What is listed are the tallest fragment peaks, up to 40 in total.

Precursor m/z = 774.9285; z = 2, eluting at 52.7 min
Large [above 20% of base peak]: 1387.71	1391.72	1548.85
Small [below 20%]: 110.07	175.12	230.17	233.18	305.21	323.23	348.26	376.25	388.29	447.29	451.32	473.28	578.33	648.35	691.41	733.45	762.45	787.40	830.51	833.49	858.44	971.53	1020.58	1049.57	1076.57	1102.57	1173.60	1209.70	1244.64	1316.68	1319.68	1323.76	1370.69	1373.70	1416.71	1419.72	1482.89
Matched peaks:
m/z 1548.85: parent
m/z 473.28: y4
m/z 1173.60: y11
m/z 175.12: y1
m/z 376.25: b1
m/z 1076.57: b8
m/z 305.21: tag ion
m/z 762.45: b5
m/z 691.41: b4
m/z 858.44: y8
m/z 578.33: b3
m/z 1102.57: y10
m/z 971.53: y9
m/z 447.29: b2
m/z 833.49: b6
m/z 348.26: a1
m/z 787.40: y7
Match: (+304.21)-AAMLAAQDVAQR 0.99
Mods: a TMTpro tag on the N-terminus
Theoretical neutral mass: 1547.8415 Da
Intensity explained: 43%
Precursor neutral mass: 1547.842 Da
Termini: one end was not made by the enzyme
Order not shown by the fragments: Q7-D8, V9-Q11

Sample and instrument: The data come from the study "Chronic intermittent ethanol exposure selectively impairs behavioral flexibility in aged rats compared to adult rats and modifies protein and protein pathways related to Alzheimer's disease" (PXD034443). Origin (species): Rattus norvegicus. The sample: material: hippocampus; time: aged (70 weeks old at start); tmt mix: ethanol gavage and water gavage rats; fraction: 3. Protease used: trypsin. For these measurements the instrument was Q Exactive HF.